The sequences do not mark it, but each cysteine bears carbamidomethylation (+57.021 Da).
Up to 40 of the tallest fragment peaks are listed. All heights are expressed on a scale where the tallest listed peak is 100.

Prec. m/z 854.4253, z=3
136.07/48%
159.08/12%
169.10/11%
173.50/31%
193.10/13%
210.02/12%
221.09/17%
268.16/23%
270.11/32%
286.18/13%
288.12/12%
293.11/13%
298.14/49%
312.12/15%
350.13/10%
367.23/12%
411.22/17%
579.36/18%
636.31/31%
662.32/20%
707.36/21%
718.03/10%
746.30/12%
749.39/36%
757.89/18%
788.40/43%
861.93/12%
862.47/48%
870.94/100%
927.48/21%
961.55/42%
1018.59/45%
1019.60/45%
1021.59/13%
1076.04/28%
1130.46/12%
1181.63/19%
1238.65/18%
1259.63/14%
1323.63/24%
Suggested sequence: [-17.0265]-QAEVPAEIPETPTGHGQFSVLSQR
Conf.: good
Mods: cyclisation to pyroglutamate on the N-terminus
Molecular formula: C112H173N31O38
Error: -0.7 ppm
Bonds covered: 6 of 23
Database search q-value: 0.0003
Observed mass: 2560.254 Da
Residues the ladder does not order: Q1-E3, P5-E7, P9-E10, P12-R24
Identified fragments:
VPA internal 268.16
PAE internal 298.14
b3 312.12
PAEI internal 411.22
y13(2+) 707.36
y14(2+) 757.89
y16-H2O(2+) 861.93
y16(2+) 870.94
y17(2+) 927.48
y20(2+) 1076.04

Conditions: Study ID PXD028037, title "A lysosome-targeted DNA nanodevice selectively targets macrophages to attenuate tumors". Source organism: Mus musculus. The digesting enzyme was trypsin. Fragmentation by HCD; spectra measured on Orbitrap Fusion Lumos.